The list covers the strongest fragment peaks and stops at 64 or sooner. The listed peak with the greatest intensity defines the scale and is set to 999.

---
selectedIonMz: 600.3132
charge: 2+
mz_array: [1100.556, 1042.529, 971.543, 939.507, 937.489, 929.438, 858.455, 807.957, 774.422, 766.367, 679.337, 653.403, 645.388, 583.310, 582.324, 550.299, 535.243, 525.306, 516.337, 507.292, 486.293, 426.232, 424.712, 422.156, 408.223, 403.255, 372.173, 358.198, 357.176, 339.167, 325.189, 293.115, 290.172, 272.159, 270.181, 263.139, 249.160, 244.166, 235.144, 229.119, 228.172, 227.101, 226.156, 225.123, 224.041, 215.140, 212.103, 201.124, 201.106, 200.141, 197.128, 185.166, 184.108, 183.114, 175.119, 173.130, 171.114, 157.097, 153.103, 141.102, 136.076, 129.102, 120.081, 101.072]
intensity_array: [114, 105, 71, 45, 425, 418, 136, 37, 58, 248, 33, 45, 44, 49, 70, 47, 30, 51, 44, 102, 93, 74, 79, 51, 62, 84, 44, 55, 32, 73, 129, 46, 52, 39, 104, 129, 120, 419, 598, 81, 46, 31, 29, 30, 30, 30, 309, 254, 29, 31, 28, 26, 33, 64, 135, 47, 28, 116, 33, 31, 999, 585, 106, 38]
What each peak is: y2 290.172, y3 403.255, y4 516.337, y5 645.388, y6 774.422, y7 937.489, y8 1100.556, b2 263.139, y1-H2O 129.102, y2-H2O 272.159, a2 235.144, int. YEE 422.156, int. YEEL 535.243, Imm-Y 136.076
Peptide call: VYYEELLE[+14.0157]K - 0.90
Mods: methylation on E8; Chemical formula: C57H86N10O18; Monoisotopic mass: 1198.6122 Da; Mass error: -0.3 ppm; Bond coverage: 7 of 8; Precursor neutral mass: 1198.612 Da; Residues the ladder does not order: E8-K9

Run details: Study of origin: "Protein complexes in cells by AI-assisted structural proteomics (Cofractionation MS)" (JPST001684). The biological material was derived from Bacillus subtilis subsp. subtilis str. 168. Recorded for this sample: strain: 168. The proteins had been digested by trypsin. The spectra were recorded on Q Exactive.